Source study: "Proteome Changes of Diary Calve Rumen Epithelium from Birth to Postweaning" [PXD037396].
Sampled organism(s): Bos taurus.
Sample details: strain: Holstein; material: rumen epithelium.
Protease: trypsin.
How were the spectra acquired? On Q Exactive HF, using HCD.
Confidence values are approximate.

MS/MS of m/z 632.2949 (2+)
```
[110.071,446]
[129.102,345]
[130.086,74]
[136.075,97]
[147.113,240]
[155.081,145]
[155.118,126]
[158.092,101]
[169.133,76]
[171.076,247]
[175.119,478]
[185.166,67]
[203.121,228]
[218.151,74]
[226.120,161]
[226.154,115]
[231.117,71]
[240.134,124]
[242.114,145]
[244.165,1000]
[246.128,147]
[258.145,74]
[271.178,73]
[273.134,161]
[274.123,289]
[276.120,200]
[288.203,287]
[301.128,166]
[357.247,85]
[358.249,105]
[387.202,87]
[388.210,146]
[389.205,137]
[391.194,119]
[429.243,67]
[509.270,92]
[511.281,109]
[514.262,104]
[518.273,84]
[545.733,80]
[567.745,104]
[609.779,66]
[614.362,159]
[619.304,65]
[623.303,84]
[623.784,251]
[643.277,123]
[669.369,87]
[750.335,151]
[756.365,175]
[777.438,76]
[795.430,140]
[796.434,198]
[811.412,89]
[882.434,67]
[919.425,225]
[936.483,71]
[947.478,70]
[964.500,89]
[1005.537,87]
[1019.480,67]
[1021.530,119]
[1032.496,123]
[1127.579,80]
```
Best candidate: RIEDMMNQAR (90%)
Calculated mass: 1262.5860 Da
Precursor error: -8.5 ppm
Cleavages seen: 3 of 9
Source protein: Huntingtin-interacting protein 1-related protein (HIP1R, A0AAA9TRR7)
Location: 907-916
Observed mass: 1262.575 Da
Residues whose order the peaks leave open: R1-D4, M6-A9
Peak labels: 158.09: y1-17; 175.12: y1; 514.26: b4; 545.73: y9-17^2+; 619.30: y5; 623.30: precursor-18^2+; 623.78: precursor-17^2+; 750.34: y6